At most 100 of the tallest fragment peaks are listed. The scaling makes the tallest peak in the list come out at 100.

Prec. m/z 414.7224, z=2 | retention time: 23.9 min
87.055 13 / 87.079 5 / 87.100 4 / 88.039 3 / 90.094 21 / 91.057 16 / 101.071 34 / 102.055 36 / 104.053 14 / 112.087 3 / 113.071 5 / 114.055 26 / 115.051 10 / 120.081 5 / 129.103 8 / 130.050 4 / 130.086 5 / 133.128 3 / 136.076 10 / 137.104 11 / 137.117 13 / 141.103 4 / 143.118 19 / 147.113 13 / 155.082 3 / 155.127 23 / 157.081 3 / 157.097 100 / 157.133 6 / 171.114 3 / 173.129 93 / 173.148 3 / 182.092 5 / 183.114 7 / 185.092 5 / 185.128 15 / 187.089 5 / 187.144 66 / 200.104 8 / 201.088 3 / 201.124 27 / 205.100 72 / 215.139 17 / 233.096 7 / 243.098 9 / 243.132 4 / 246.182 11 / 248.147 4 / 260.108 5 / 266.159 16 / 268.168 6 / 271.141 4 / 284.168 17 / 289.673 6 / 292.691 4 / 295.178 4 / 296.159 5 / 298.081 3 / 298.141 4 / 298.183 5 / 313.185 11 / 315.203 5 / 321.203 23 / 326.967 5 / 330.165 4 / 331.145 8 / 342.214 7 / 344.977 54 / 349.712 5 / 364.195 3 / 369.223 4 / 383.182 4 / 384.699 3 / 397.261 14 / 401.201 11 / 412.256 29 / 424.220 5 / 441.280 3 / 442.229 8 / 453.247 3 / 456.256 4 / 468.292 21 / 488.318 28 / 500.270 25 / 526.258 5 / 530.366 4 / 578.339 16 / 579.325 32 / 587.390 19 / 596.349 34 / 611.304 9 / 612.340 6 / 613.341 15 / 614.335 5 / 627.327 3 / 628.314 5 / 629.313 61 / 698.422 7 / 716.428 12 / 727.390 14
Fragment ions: y1 +K(+8.01) = 155.13 | y2 +E = 284.17 | y4 +AL = 468.29 | y5 +Q = 596.35 | y6 +M = 727.39 | y6(2+) = 364.20 | b2 +TM = 233.10 | y1-18 = 137.12 | y2-18 = 266.16 | y5-18 = 578.34 | y5-17 = 579.33 | y5-18(2+) = 289.67 | a2 = 205.10 | int(QAL) = 313.19 | int(MQA) = 331.15 | int(QALE) = 442.23 | immonium Q = 101.07 | immonium E = 102.06 | immonium M = 104.05
Sequence: TMQALEK(+8.01)
Probability: 0.99
Close rivals: -
Elemental formula: C28[13C]6H61N7[15N]2O12S | Calculated monoisotopic mass: 827.4302 Da | Mass error: +0.0 ppm | Bonds covered: 5 of 6 | Observed mass: 827.430 Da | Stretches of unproven order: A4-L5

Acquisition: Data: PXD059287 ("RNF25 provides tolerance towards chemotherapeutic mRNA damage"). Sample organism: Homo sapiens. Sample conditions: strain: HAP1; material: cells; dose: 5 µM; time: 4 hours; extract: diGly (ubiquitin remnant) peptide enrichment. Enzymatic digestion was performed using trypsin. The mass spectrometer used was Q Exactive Plus, with HCD as the fragmentation method.